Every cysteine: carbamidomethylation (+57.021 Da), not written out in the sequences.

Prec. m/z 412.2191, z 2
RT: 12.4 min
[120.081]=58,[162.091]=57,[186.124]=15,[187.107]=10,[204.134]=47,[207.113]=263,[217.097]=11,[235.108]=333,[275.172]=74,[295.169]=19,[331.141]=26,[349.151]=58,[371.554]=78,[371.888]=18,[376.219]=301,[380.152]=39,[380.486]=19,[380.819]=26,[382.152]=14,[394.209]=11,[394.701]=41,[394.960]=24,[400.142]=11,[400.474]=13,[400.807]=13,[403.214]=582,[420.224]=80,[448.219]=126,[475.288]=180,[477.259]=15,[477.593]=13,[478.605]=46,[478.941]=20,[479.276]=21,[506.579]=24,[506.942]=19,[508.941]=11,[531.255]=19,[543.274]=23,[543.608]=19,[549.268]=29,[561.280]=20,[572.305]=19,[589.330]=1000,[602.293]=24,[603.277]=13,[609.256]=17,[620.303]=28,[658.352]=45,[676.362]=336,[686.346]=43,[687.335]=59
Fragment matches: y2 at 204.134, y3 at 275.172, y4 at 376.219, y5 at 475.288, y6 at 589.330, y6^2+ at 295.169, y7 at 676.362, b2 at 235.108, b3 at 349.151, b4 at 448.219, b5 at 549.268, b6 at 620.303, y2-18 at 186.124, y2-17 at 187.107, y6-17 at 572.305, y7-18 at 658.352, b2-18 at 217.097, b3-18 at 331.141, b5-18 at 531.255, b6-18 at 602.293, b6-17 at 603.277, a2 at 207.113, a4 at 420.224, p-18^2+ at 403.214, Imm-F at 120.081
Best match: FSNVTAGK
Posterior probability: 99%
Mods: none | Chemical formula: C36H58N10O12 | Theoretical neutral mass: 822.4236 Da | Mass error: +0.1 ppm | Explained intensity: 84% | Cleavages seen: 6 of 7 | Organism: Staphylococcus aureus | Measured neutral mass: 822.424 Da | Order taken from the database: G7-K8

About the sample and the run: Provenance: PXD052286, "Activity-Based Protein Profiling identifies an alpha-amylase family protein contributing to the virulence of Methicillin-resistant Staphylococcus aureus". organism=Staphylococcus aureus. Conditions of this sample: strain: USA300 JE2; material: cells; medium: tryptic soy agar with 100 mM MgCl2; time: 24 h growth; extract: streptavidin enrichment of probe-labelled proteins. The peptides result from digestion with trypsin. Peptides were fragmented with CID and the spectra were recorded on LTQ Orbitrap.